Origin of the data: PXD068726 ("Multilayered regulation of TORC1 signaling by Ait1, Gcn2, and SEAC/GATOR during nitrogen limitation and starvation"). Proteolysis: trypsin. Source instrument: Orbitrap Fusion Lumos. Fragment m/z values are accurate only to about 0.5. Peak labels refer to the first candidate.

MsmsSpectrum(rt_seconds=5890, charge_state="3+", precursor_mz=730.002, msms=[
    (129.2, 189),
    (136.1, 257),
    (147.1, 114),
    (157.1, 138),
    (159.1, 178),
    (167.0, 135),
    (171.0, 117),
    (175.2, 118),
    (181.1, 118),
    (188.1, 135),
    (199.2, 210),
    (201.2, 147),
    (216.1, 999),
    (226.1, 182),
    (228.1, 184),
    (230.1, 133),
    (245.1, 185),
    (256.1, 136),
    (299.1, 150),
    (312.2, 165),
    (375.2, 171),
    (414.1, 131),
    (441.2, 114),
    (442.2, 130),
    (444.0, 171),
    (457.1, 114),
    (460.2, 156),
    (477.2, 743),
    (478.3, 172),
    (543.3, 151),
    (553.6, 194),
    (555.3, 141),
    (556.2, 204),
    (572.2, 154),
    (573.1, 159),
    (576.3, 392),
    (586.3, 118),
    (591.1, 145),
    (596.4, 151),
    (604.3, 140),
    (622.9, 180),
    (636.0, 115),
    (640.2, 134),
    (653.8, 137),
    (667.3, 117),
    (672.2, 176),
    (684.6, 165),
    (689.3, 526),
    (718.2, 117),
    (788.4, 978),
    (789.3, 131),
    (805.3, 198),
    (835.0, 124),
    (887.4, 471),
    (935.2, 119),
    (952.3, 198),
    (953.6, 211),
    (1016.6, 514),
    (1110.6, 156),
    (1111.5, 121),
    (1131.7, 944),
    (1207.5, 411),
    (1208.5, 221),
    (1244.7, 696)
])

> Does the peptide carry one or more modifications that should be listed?
Negative.

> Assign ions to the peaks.
147.1 [y(1)] | 375.2 [y(3)] | 245.1 [y(4)++] | 718.2 [y(6)] | 805.3 [y(7)] | 952.3 [y(8)] | 1110.6 [y(10)] | 556.2 [y(10)++] | 1207.5 [y(11)] | 604.3 [y(11)++] | 653.8 [y(12)++] | 216.1 [b(2)] | 477.2 [b(4)] | 640.2 [b(5)] | 312.2 [b(3)-H2O] | 188.1 [a(2) or y(3)++] | 136.1 [imm(Y)] | 478.3 [b(4) isotope] | 1111.5 [y(10) isotope] | 1208.5 [y(11) isotope]

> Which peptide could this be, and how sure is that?
NTNFYNQVPSAFSDNNNNK (confident)

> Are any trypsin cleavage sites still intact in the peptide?
Count: 0.

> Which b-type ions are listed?
b2, b4 and b5.